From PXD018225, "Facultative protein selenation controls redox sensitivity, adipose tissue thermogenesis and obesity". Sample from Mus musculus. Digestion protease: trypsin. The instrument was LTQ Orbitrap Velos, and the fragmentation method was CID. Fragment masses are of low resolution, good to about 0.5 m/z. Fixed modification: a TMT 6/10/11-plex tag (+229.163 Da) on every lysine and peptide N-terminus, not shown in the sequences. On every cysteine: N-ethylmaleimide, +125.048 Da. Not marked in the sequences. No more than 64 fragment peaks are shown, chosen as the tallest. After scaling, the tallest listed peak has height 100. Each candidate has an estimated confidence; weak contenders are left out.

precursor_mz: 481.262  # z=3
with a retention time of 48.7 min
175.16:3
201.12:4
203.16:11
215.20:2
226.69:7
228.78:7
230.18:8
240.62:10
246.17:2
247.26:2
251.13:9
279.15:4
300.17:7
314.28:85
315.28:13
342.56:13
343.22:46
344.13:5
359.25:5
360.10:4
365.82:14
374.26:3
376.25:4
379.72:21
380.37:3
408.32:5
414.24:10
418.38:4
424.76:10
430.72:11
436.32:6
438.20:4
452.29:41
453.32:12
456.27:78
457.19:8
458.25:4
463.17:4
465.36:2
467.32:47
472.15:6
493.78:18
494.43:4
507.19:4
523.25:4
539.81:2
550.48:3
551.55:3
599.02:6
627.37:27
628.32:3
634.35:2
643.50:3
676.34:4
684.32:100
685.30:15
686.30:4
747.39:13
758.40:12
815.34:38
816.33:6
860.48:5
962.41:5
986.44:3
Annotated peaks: 175.16 is y1 +R, 246.17 is y2 +A, 359.25 is y3 +L, 456.27 is y4 +P, 228.78 is y4²⁺, 684.32 is y5 +C, 342.56 is y5²⁺, 815.34 is y6 +M, 408.32 is y6²⁺, 962.41 is y7 +F, 550.48 is y8²⁺ +H, 343.22 is b1 +I, 240.62 is b2²⁺ +H, 627.37 is b3 +F, 314.28 is b3²⁺, 758.40 is b4 +M, 379.72 is b4²⁺, 986.44 is b5 +C, 493.78 is b5²⁺, 634.35 is b8²⁺ +PLA, 452.29 is a2, 457.19 is y4 13C, 628.32 is b3 13C, 685.30 is y5 13C, 816.33 is y6 13C
Assignment: IHFMCPLAR, probability 0.99
Share of listed intensity explained: 67%; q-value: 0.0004; Source protein: Testis-expressed protein 264 homolog (Tex264, E9Q137); Residues: 178-186; Species: Mus musculus; Order not fixed by the main ion series: none